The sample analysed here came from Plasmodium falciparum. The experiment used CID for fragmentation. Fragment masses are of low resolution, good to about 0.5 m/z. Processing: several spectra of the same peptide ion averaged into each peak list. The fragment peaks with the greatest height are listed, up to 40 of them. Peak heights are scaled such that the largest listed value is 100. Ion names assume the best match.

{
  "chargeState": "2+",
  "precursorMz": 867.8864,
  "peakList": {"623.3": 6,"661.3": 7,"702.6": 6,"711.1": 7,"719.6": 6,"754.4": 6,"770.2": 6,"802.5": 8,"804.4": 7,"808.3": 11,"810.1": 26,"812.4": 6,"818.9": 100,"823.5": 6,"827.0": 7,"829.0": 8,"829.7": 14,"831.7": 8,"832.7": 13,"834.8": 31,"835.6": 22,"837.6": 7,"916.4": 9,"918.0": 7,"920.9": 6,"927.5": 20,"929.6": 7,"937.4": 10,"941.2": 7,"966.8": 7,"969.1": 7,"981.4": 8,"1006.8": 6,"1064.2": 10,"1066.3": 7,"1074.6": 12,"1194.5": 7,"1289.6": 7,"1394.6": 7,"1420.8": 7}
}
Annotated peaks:
661.3 → y5
754.4 → y12²⁺
808.3 → y6
818.9 → prec-H3PO4²⁺
927.5 → b8
937.4 → y7
1066.3 → y8
1074.6 → b9
1194.5 → y9
1394.6 → y11
1420.8 → b12
Best match: NLLSIKEEFTNMS(+79.97)E
Probability: 98%
Elemental formula: C71H116N17O29PS
Calculated monoisotopic mass: 1733.7583 Da
Share of listed intensity explained: 41%
Stretches of unproven order: N1-L2, S4-I5, T10-M12, S13-E14